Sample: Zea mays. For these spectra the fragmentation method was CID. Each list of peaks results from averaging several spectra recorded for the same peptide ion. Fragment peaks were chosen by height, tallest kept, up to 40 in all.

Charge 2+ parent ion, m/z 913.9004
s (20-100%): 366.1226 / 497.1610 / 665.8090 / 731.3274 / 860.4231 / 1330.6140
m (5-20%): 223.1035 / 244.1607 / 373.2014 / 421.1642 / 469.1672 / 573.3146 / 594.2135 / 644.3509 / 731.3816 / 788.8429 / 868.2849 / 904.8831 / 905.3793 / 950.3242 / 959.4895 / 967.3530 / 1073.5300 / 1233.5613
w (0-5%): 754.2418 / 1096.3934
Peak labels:
- y2, 244.1607
- y3, 373.2014
- y5, 573.3146
- y6, 644.3509
- y7, 731.3816
- y8, 860.4231
- y9, 959.4895
- y10, 1073.5300
- y11, 1233.5613
- y12, 1330.6140
- y12++, 665.8090
- y13++, 731.3274
- y14++, 788.8429
- b3, 366.1226
- b4, 497.1610
- b5, 594.2135
- b6, 754.2418
- b7, 868.2849
- b8, 967.3530
- b9, 1096.3934
- b8-NH3, 950.3242
- a2, 223.1035
- a4, 469.1672
- precursor-H2O++, 904.8831
- precursor-NH3++, 905.3793
Best match: SYDMPC(cam)NVESASLEPK [99%]
Elemental formula: C76H119N19O29S2
Theoretical neutral mass: 1825.7863 Da
Share of listed intensity explained: 98%
Residues the ladder does not order: S1-Y2, S12-L13, P15-K16